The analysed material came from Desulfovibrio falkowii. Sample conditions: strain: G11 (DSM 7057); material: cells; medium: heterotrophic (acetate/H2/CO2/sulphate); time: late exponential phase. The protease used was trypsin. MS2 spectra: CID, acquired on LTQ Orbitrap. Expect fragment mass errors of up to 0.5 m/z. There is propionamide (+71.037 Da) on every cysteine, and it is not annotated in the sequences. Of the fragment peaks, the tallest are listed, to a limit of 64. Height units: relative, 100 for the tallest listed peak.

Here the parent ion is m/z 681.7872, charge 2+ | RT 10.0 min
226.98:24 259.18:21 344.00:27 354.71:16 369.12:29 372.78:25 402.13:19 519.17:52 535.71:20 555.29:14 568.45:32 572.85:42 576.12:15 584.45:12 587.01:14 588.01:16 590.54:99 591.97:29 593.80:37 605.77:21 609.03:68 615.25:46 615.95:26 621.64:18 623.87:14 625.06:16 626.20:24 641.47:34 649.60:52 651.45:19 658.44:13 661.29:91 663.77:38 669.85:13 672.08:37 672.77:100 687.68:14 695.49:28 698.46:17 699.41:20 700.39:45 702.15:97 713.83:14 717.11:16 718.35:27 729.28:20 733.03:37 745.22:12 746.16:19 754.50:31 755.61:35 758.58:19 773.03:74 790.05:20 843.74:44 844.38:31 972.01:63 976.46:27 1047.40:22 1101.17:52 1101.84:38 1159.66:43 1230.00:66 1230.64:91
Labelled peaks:
* 369.12 = b4-H2O+
* 519.17 = y4+
* 661.29 = y6+
* 672.77 = parent-H2O++
* 702.15 = b7+
* 745.22 = a8+
* 773.03 = b8+
* 790.05 = y7+
* 844.38 = b9+
* 976.46 = y9+
* 1047.40 = y10+
Best match: ADEADAEAAKEEN - near certain, 99%
Mods: none | Precursor mass error: +1.1 ppm | Observed mass: 1361.560 Da